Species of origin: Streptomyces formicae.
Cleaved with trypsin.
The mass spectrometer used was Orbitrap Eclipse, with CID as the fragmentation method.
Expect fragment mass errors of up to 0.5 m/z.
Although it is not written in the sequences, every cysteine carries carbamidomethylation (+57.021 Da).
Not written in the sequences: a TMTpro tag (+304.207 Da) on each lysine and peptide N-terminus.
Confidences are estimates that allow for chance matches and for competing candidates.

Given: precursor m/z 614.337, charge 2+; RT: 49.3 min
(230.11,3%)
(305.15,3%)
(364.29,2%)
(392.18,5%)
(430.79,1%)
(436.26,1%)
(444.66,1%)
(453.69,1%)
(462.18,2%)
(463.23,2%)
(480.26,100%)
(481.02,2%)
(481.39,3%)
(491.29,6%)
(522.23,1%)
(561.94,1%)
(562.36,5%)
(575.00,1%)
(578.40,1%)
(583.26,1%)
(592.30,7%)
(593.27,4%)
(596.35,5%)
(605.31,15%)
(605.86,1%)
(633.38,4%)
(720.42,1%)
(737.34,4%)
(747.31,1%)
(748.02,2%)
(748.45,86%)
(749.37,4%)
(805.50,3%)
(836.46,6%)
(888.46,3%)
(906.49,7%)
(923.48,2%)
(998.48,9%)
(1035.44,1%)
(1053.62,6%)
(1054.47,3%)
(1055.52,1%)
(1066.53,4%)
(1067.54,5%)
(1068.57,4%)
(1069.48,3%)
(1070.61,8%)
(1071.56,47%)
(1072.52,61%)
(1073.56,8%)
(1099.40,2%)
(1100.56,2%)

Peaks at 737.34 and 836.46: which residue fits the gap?
The peaks are 99.12 apart, matching valine (V) with residue mass 99.07.

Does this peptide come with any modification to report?
No, nothing to report.

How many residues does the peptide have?
9 residues in total.

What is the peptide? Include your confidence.
SVAADGTFR
Confidence in the match: very strong, 99%

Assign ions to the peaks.
m/z 480.26: y4
m/z 737.34: y7
m/z 836.46: y8
m/z 392.18: b1
m/z 491.29: b2
m/z 562.36: b3
m/z 633.38: b4
m/z 748.45: b5
m/z 805.50: b6
m/z 906.49: b7
m/z 1053.62: b8
m/z 305.15: y2-NH3
m/z 462.18: y4-H2O
m/z 888.46: b7-H2O
m/z 364.29: a1
m/z 605.31: precursor-H2O 2+
m/z 749.37: b5 M+1
m/z 1054.47: b8 M+1